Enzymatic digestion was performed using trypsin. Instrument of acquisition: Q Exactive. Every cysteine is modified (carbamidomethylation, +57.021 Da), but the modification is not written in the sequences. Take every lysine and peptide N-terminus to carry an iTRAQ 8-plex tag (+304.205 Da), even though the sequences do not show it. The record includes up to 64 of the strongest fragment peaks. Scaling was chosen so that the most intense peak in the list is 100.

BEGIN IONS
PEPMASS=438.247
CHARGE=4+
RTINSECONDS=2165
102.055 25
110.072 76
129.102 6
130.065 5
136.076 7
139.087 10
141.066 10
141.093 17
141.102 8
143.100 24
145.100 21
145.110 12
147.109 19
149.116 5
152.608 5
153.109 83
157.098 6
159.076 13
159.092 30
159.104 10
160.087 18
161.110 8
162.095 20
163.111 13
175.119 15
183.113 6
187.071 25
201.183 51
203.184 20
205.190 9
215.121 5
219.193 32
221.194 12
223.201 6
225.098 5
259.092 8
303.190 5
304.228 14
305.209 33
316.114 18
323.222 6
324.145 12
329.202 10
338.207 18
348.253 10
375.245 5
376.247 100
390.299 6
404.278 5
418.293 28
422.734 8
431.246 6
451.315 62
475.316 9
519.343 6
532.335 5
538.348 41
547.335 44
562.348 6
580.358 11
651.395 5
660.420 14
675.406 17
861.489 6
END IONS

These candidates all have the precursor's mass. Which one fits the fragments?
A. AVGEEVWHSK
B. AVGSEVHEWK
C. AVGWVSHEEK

Candidate A. Matched fragment ions of the b and y series: 9 for A, 4 for B and 5 for C.

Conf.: high
Annotation: b1 = 376.247, imm. H = 110.072, y1 = 451.315, y2 = 538.348, intact tag = 305.209, imm. W = 159.092, imm. E = 102.055, internal-GEE = 316.114, y3++ = 338.207, y3 = 675.406, a1 = 348.253, y3-H2O++ = 329.202, b2 = 475.316, y4-NH3++ = 422.734, y4++ = 431.246, y4 = 861.489, b3 = 532.335